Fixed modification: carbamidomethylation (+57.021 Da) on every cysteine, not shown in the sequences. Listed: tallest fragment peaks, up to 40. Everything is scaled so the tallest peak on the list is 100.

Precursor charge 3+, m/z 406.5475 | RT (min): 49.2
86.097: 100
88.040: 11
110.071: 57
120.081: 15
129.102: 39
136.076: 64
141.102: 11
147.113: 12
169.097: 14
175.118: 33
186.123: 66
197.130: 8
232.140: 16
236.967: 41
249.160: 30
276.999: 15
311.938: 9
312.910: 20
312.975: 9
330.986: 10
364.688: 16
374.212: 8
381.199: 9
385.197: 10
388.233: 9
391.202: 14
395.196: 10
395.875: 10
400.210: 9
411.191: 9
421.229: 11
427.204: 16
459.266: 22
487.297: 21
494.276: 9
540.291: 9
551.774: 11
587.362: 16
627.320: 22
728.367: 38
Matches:
* NVYLTSLHDR (99%)
Monoisotopic mass: 1216.6200 Da
Bonds covered: 6 of 9
Taxon: Bacillus atrophaeus
Measured neutral mass: 1216.621 Da
Order taken from the database: N1-Y3, H8-D9
Peak assignments: 175.12 y1 | 427.20 y3 | 540.29 y4 | 627.32 y5 | 728.37 y6 | 364.69 y6 2+ | 421.23 y7 2+ | 186.12 a2 | 86.10 Imm-L/I | 88.04 Imm-D | 110.07 Imm-H | 136.08 Imm-Y

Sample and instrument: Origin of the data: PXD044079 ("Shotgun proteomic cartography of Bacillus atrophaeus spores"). This sample is of Bacillus atrophaeus ATCC 9372 origin. Recorded for this sample: strain: ATCC 9372; material: spores; extract: SDS-PAGE single band, trypsin digest. The peptides result from digestion with trypsin. Acquired on Q Exactive HF.